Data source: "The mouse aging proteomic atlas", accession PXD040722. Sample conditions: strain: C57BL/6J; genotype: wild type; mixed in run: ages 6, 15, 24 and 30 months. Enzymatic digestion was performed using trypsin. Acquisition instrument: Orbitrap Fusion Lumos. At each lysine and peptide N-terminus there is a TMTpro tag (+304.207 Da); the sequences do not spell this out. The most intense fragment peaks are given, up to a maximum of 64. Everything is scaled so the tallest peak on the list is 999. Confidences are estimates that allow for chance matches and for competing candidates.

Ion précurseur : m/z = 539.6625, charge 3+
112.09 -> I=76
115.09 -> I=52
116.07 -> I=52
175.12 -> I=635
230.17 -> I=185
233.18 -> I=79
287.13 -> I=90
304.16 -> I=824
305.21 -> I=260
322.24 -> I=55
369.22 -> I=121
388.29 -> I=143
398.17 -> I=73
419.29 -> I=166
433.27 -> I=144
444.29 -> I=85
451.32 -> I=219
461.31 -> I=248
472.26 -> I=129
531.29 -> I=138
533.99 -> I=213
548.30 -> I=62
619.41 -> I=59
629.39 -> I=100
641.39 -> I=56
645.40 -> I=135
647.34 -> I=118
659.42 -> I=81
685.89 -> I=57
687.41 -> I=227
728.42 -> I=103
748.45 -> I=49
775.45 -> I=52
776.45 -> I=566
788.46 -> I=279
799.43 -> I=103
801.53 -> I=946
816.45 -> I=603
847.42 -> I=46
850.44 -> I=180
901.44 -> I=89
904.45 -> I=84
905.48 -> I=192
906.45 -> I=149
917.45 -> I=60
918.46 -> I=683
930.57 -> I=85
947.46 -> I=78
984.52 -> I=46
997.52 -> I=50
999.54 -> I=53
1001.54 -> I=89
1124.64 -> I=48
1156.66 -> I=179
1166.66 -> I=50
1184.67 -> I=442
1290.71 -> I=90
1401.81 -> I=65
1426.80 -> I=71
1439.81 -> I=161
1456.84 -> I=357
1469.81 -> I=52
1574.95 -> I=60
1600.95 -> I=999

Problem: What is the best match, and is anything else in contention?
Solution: RPEEPPRK 90%

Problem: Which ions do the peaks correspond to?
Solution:
| m/z | ion |
|---|---|
| 451.32 | y1 |
| 801.53 | y4 |
| 930.57 | y5 |
| 1156.66 | y7 |
| 461.31 | b1 |
| 687.41 | b3 |
| 816.45 | b4 |
| 1166.66 | b7 |
| 799.43 | b4-17 |
| 659.42 | a3 |
| 788.46 | a4 |
| 533.99 | precursor-17^3+ |
| 112.09 | R-17 immonium |
| 305.21 | whole tag |

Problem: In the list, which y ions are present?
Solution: y1, y4, y5 and y7.

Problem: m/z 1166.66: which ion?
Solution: What appears at m/z 1166.66 is b7, namely the first 7 residues (RPEEPPR), charge 1+.

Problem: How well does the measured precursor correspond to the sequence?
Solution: Error in ppm: +0.1 (calculated m/z 539.6624).